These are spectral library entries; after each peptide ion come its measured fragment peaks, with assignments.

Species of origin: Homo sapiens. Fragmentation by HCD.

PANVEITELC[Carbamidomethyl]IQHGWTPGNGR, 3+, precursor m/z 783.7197
101.0714 = 64 imm Q
102.0553 = 119 imm E
110.0717 = 504 imm H
120.0811 = 274
129.1028 = 413
130.0862 = 71
133.0429 = 114 imm C(cam)
136.0760 = 358
141.1023 = 494 a2
143.1180 = 132
147.1128 = 219
159.0912 = 110 imm W
169.0971 = 690 b2
173.1289 = 310
175.1189 = 280 y1
186.0871 = 121 int. AN
186.1232 = 241 int. NV-CO
187.1441 = 122 int. IT-CO
197.1281 = 72 int. IT-H2O
201.1232 = 277 int. VE-CO
214.1183 = 144 int. NV
215.1392 = 135 int. IT
225.1238 = 66
229.1181 = 116 int. VE
242.1502 = 328 int. IQ
244.1648 = 66
283.1403 = 1000 b3
326.1730 = 120
343.1611 = 133 int. NVE
354.2138 = 304 a4
382.2082 = 183 b4
391.1966 = 69
483.2440 = 64
494.2256 = 65 b5-NH3
500.2594 = 722 y5
511.2517 = 276 b5
538.2637 = 128
601.3054 = 290 y6
684.3508 = 170
692.3210 = 153
748.3703 = 204 y13(2+)
748.8597 = 143
787.3803 = 198 y7
812.8833 = 63 y14(2+)
844.4039 = 756 y8
863.4117 = 340 y15(2+)
919.9499 = 213 y16(2+)
975.4680 = 72 y17-H2O(2+)
981.4711 = 419 y9
984.4758 = 349 y17(2+)
1010.4472 = 66
1011.4908 = 148
1082.5005 = 68
1091.0271 = 125 y19(2+)
1092.4982 = 68 y10-NH3
1109.5210 = 317 y10
1127.0405 = 119
1140.5520 = 66
1212.5326 = 70
1222.6064 = 192 y11
1255.5720 = 203
1368.6382 = 71
1382.6328 = 256 y12
1495.7188 = 69 y13
Estimated confidence: 99%